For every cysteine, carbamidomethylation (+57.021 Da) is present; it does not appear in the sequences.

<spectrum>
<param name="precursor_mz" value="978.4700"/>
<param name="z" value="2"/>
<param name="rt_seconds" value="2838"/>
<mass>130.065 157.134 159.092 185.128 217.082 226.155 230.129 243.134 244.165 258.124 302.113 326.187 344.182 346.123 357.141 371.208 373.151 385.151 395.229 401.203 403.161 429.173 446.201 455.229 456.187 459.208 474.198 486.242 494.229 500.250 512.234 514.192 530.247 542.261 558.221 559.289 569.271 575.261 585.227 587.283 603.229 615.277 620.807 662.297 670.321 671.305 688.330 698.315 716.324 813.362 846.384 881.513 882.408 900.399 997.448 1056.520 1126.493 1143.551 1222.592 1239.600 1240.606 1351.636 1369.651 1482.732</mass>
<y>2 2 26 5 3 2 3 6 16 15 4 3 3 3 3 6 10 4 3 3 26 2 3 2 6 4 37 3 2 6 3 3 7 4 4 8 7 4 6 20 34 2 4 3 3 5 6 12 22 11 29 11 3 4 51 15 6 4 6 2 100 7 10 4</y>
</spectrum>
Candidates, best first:
  TDWALEPSPLPSSSEDPK (confidence 99%)
PTMs: none
Chemical formula: C86H130N20O32
Calculated monoisotopic mass: 1954.9160 Da
Mass error: +4.8 ppm
Share of listed intensity explained: 76%
Bond coverage: 11 of 17
Protein: Rho GTPase-activating protein 22 (ARHGAP22, Q7Z5H3)
Residues: 545-562
Protein's organism: Homo sapiens
Neutral mass: 1954.925 Da
Order taken from the database: T1-D2, P9-L10, P11-S12, S14-D16, P17-K18
Ions assigned: 157.134 [internal AL-CO]; 159.092 [imm(W)]; 185.128 [internal AL]; 217.082 [b2]; 226.155 [y2-H2O]; 230.129 [internal WA-CO]; 243.134 [internal LE]; 244.165 [y2]; 258.124 [internal WA]; 302.113 [internal DW]; 371.208 [internal WAL]; 373.151 [internal DWA]; 385.151 [b3-H2O]; 395.229 [internal PSPL]; 403.161 [b3]; 446.201 [a4]; 456.187 [b4-H2O]; 474.198 [b4]; 500.250 [internal WALE]; 559.289 [a5]; 569.271 [b5-H2O]; 575.261 [y5]; 587.283 [b5]; 603.229 [internal PSSSED]; 620.807 [y12 2+]; 662.297 [y6]; 688.330 [a6]; 698.315 [b6-H2O]; 716.324 [b6]; 846.384 [y8]; 1056.520 [y10]; 1143.551 [y11]; 1222.592 [y12-H2O]; 1240.606 [y12]; 1351.636 [y13-H2O]; 1369.651 [y13]; 1482.732 [y14]

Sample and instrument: Material from Homo sapiens was analysed. Fragmentation type: HCD.